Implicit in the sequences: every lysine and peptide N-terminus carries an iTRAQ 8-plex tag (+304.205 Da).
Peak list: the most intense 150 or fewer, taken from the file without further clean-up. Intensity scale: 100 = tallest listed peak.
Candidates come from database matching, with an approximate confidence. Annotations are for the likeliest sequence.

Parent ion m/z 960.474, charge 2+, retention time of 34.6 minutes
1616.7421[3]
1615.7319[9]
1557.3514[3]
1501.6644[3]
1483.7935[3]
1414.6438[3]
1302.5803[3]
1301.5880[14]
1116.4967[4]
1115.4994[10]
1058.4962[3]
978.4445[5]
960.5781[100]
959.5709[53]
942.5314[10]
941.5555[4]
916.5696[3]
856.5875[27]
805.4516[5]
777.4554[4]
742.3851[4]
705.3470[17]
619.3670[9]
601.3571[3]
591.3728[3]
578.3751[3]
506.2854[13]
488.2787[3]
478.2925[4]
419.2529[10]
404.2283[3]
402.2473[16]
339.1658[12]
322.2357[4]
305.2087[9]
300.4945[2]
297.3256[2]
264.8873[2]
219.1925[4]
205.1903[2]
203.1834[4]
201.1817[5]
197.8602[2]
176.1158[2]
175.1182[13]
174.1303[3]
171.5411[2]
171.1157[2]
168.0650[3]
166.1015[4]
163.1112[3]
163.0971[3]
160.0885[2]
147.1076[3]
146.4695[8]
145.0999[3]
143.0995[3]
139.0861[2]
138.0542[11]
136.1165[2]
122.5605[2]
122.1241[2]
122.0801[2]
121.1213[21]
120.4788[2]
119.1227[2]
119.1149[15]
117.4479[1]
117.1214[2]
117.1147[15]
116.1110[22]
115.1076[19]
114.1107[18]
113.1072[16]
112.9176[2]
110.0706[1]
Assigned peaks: 110.0706 (imm. H) | 113.1072 (reporter) | 114.1107 (reporter) | 115.1076 (reporter) | 116.1110 (reporter) | 117.1147 (reporter) | 117.1214 (reporter) | 119.1149 (reporter) | 119.1227 (reporter) | 121.1213 (reporter) | 122.1241 (reporter isotope) | 175.1182 (y1) | 305.2087 (whole tag) | 402.2473 (y3) | 419.2529 (b1) | 478.2925 (a2) | 488.2787 (b2-H2O) | 506.2854 (b2) | 591.3728 (a3) | 601.3571 (b3-H2O) | 619.3670 (b3) | 705.3470 (y6) | 777.4554 (a4) | 805.4516 (b4) | 978.4445 (y9) | 1115.4994 (y10) | 1116.4967 (y10 isotope) | 1301.5880 (y11) | 1302.5803 (y11 isotope) | 1414.6438 (y12) | 1501.6644 (b11-NH3)
Interpretation: NSLWHTGDTSDQVR [confident, 99%]
Modifications: only the fixed ones; Molecular formula: C74[13C]7H126N25[15N]O28; Intensity explained: 46%; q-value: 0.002; Source protein: Thrombospondin-4 (THBS4, Q3SWW8); Taxon: Bos taurus; Measured neutral mass: 1918.933 Da; Order taken from the database: T6-D8, T9-D11, Q12-V13

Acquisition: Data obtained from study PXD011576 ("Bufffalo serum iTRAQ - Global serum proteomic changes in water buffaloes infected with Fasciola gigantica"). Organism: Bos taurus. The study examines how infection with the liver fluke Fasciola gigantica changes the serum proteome of water buffaloes, in search of diagnostic biomarkers. Infected and mock-infected buffaloes were sampled at 3, 42 and 70 days post-infection, and pooled serum samples were compared by iTRAQ 8-plex labelling. Selected proteins were then validated by PRM. Conditions of this sample: material: serum; extract: abundant protein depletion (ProteoMiner), tryptic peptides. The digesting enzyme was trypsin. Mass spectrometer LTQ Orbitrap, fragmentation HCD.